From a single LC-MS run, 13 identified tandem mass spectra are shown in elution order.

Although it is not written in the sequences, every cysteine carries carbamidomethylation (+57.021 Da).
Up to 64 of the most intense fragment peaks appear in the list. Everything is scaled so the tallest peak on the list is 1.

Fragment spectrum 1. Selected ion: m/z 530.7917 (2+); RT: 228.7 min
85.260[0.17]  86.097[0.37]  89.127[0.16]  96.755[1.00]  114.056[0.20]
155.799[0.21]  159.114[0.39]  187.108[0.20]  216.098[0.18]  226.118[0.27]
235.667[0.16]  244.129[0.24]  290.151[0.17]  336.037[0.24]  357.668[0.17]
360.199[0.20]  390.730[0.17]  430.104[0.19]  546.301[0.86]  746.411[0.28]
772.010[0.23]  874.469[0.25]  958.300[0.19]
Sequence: VSGASISVQGR
Certainty: 99%
Runners-up: n/a
Mods: none | Chemical formula: C43H77N15O16 | Calculated mass: 1059.5673 Da | Explained intensity: 50% | Observed mass: 1059.569 Da
Ion assignments:
546.301: y5
159.114: a2
86.097: imm L/I
746.411: y7
226.118: b3-H2O
874.469: y9
244.129: b3
187.108: b2
360.199: y3
216.098: int SGA

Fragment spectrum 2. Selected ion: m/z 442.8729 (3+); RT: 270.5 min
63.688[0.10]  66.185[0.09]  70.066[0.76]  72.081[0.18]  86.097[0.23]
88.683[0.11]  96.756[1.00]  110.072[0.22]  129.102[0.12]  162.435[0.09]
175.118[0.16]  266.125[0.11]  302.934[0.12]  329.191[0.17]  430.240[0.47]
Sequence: HQGPTSSSDTGPR
Certainty: 90%
Runners-up: n/a
Mods: none | Chemical formula: C52H83N19O22 | Calculated mass: 1325.5960 Da | Explained intensity: 48% | Observed mass: 1325.597 Da
Ion assignments:
70.066: imm P
430.240: y4
110.072: imm H
329.191: y3
175.118: y1
266.125: b2

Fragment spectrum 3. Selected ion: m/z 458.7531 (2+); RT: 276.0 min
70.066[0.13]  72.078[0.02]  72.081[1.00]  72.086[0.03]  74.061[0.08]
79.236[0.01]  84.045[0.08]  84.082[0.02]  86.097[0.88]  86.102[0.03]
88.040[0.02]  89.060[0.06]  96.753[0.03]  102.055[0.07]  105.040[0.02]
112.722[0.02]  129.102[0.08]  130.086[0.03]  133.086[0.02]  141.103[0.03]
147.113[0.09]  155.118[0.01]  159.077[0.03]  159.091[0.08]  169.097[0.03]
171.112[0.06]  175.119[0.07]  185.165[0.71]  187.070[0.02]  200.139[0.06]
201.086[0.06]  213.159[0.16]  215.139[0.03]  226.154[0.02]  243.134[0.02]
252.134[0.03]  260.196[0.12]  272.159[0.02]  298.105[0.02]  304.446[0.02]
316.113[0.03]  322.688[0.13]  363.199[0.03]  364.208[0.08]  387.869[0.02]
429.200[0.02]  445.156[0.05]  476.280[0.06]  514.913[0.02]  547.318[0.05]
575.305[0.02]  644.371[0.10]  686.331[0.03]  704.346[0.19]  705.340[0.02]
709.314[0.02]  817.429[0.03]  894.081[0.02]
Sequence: VLEDAELK
Certainty: 99%
Runners-up: n/a
Mods: none | Chemical formula: C40H69N9O15 | Calculated mass: 915.4913 Da | Explained intensity: 73% | Observed mass: 915.492 Da
Ion assignments:
72.081: imm V
86.097: imm L/I
185.165: a2
704.346: y6
213.159: b2
260.196: y2
147.113: y1
84.045: imm E-H2O
129.102: y1-H2O
102.055: imm E
201.086: int AE
445.156: int EDAE
817.429: y7
316.113: int EDA
686.331: y6-H2O
159.077: int DA-CO
215.139: int LE-CO
130.086: y1-NH3
243.134: int LE
575.305: y5
84.082: imm K-NH3
187.070: int DA
429.200: int LEDA
88.040: imm D
298.105: int EDA-H2O
Probably co-isolated: LGTPALTSR, 2+, precursor 458.27. Ions: b2 171.112, y1 175.119, b3 272.159, y3 363.199, y4 476.280, y5 547.318, y6 644.371

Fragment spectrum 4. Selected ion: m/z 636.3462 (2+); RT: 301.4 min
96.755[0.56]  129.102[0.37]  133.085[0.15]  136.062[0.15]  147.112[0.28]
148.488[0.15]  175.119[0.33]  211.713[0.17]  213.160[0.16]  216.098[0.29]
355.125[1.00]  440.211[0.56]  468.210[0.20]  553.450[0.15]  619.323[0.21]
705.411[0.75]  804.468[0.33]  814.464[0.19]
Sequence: (-17.03)-QQDLVTSELKK
Certainty: 90%
Runners-up: n/a
Mods: cyclisation to pyroglutamate on the N-terminus | Chemical formula: C55H94N14O20 | Calculated mass: 1270.6769 Da | Explained intensity: 61% | Observed mass: 1270.678 Da
Ion assignments:
355.125: b3
705.411: y6
440.211: a4
129.102: y1-H2O
804.468: y7
147.112: y1
468.210: b4
213.160: int LV

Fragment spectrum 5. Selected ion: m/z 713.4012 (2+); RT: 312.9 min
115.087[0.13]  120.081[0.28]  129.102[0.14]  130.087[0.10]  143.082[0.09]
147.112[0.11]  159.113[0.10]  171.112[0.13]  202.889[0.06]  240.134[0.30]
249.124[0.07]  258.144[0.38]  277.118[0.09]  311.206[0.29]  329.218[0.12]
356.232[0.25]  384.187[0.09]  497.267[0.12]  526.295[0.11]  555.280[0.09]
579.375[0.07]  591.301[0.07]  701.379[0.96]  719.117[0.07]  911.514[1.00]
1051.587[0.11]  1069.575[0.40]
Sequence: IGSVGTPIPNTELK
Certainty: 90%
Runners-up: n/a
Mods: none | Chemical formula: C63H108N16O21 | Calculated mass: 1424.7875 Da | Explained intensity: 66% | Observed mass: 1424.788 Da
Ion assignments:
911.514: y8
701.379: y6
1069.575: y10
258.144: b3
240.134: b3-H2O
129.102: y1-H2O
171.112: b2
497.267: b6-H2O
526.295: y10-H2O²⁺
147.112: y1
130.087: y1-NH3

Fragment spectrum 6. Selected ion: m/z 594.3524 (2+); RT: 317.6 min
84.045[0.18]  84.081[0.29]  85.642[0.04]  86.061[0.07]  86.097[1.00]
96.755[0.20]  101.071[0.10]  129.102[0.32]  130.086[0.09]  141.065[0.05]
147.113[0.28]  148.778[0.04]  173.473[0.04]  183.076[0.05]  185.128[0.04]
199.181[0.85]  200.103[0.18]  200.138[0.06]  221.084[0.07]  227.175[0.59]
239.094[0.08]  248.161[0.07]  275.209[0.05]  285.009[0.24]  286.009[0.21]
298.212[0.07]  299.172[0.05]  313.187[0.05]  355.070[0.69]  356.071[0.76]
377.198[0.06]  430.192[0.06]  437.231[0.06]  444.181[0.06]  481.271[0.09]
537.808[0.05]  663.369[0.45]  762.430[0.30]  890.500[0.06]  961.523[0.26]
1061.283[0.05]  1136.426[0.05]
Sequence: ILAQVGTKETK
Certainty: 99%
Runners-up: n/a
Mods: none | Chemical formula: C52H94N14O17 | Calculated mass: 1186.6921 Da | Explained intensity: 66% | Observed mass: 1186.690 Da
Ion assignments:
86.097: imm L/I
199.181: a2
227.175: b2
663.369: y6
129.102: y1-H2O
762.430: y7
84.081: imm K-NH3
147.113: y1
961.523: y9
200.103: int AQ
84.045: imm E-H2O
101.071: imm Q
481.271: y9²⁺
130.086: y1-NH3
298.212: b3
248.161: y2
377.198: y3
437.231: y8-NH3²⁺
890.500: y8
313.187: int LAQ
537.808: y10²⁺
299.172: int AQV
185.128: int LA

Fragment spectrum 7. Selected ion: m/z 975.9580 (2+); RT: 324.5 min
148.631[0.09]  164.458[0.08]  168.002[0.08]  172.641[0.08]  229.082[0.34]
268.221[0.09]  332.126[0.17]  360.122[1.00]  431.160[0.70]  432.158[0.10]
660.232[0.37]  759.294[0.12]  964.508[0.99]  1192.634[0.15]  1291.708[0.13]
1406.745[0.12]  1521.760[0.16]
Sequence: (+42.01)-GEMANDVEVPTFKGEGTK
Certainty: 90%
Runners-up: n/a
Mods: acetylation on the N-terminus | Chemical formula: C83H131N21O31S | Calculated mass: 1949.9041 Da | Explained intensity: 85% | Observed mass: 1949.901 Da
Ion assignments:
360.122: b3
964.508: y9
431.160: b4
660.232: b6
229.082: b2
332.126: a3
1192.634: y11
1291.708: y12
759.294: b7
432.158: int MAND

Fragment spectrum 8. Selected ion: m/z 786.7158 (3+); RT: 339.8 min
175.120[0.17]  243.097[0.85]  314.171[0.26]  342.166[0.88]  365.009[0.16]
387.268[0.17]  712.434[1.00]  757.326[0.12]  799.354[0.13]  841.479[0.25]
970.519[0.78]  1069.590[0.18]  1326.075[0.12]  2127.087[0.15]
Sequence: (+42.01)-AEVATNEETSNTVEEPLDLVR
Certainty: 90%
Runners-up: n/a
Mods: acetylation on the N-terminus | Chemical formula: C98H160N26O41 | Calculated mass: 2357.1234 Da | Explained intensity: 89% | Observed mass: 2357.126 Da
Ion assignments:
712.434: y6
342.166: b3
243.097: b2
970.519: y8
314.171: a3
841.479: y7
1069.590: y9
387.268: y3
175.120: y1
757.326: b7

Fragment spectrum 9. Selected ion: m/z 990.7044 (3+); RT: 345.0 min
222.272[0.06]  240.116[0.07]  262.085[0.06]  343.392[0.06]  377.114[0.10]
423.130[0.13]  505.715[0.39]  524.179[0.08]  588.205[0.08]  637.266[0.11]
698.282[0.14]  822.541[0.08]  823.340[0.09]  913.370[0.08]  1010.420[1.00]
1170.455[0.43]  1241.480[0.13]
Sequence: TCDFIADCGDGSDEWACPSQCDFEK
Certainty: 90%
Runners-up: n/a
Mods: only the fixed ones | Chemical formula: C121H172N32O48S4 | Calculated mass: 2969.0885 Da | Explained intensity: 91% | Observed mass: 2969.091 Da
Ion assignments:
1010.420: y8
1170.455: y9
505.715: y8²⁺
698.282: y5
1241.480: y10
423.130: int CDF
637.266: b5
377.114: b3
823.340: b7
524.179: b4
913.370: y7
588.205: int PSQCD
262.085: b2

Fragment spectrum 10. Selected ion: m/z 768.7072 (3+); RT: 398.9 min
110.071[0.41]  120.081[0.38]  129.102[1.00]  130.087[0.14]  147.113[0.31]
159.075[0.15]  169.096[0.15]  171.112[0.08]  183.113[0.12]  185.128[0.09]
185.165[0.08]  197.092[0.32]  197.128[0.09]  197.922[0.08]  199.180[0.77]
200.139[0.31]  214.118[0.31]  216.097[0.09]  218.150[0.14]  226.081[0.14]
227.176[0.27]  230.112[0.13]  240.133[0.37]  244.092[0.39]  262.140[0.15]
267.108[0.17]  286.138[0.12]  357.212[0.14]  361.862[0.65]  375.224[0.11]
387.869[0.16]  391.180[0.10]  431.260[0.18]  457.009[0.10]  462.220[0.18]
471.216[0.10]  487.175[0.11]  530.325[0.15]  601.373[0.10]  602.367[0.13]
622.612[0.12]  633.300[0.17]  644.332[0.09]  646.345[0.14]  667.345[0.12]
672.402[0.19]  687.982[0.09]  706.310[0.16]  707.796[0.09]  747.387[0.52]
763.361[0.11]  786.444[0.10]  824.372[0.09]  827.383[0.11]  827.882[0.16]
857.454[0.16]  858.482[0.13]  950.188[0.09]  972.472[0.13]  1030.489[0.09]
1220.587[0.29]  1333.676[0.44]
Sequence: VNEEDDGLVLFTDLTMHEVK
Certainty: 90%
Runners-up: n/a
Mods: none | Chemical formula: C100H158N24O36S | Calculated mass: 2303.0991 Da | Explained intensity: 35% | Observed mass: 2303.100 Da
Ion assignments:
129.102: y1-H2O
1333.676: y11
110.071: imm H
120.081: imm F
197.092: b2-NH3
147.113: y1
214.118: b2
1220.587: y10
857.454: y7
357.212: y3-H2O
130.087: y1-NH3
972.472: y8
667.345: y11²⁺
286.138: int DGL
375.224: y3

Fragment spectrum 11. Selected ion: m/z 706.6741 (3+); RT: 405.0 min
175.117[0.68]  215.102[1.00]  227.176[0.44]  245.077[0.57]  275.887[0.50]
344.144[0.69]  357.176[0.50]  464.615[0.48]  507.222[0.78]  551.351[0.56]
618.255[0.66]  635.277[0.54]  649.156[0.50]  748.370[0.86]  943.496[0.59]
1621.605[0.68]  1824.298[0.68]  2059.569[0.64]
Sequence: VDEIVQEWEELLQACEK
Certainty: 90%
Runners-up: n/a
Mods: only the fixed ones | Chemical formula: C92H144N22O33S | Calculated mass: 2116.9987 Da | Explained intensity: 44% | Observed mass: 2117.000 Da
Ion assignments:
215.102: b2
748.370: y6
507.222: y4
344.144: b3
618.255: y5-NH3
635.277: y5
357.176: int VQE

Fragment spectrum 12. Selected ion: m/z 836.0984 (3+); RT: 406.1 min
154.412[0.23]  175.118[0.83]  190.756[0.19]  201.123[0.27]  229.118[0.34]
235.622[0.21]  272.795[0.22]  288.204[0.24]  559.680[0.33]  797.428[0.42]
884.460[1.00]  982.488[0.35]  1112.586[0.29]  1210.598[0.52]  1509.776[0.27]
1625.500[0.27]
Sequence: SVTIHDTEVVEIADLSSQFFLR
Certainty: 90%
Runners-up: n/a
Mods: none | Chemical formula: C112H176N28O37 | Calculated mass: 2505.2751 Da | Explained intensity: 71% | Observed mass: 2505.273 Da
Ion assignments:
884.460: y7
175.118: y1
1210.598: b11
797.428: y6
982.488: b9
229.118: int EV
1112.586: y9
201.123: int VT
288.204: y2

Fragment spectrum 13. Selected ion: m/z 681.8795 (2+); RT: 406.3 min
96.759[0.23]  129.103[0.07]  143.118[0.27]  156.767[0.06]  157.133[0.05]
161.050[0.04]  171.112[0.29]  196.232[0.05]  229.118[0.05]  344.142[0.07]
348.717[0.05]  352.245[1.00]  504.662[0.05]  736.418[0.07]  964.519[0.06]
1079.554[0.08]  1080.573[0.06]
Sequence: VALDDIVEFLTK
Certainty: 90%
Runners-up: n/a
Mods: none | Chemical formula: C63H103N13O20 | Calculated mass: 1361.7442 Da | Explained intensity: 33% | Observed mass: 1361.744 Da
Ion assignments:
171.112: b2
143.118: a2
1079.554: y9
736.418: y6
129.103: y1-H2O
964.519: y8

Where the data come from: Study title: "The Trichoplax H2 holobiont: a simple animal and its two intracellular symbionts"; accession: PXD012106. The sample originates from Trichoplax sp. H2. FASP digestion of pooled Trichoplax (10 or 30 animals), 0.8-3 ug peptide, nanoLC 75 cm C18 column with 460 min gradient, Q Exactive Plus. Sample conditions: material: whole animals. Protease used: trypsin. Method used for fragmentation: HCD.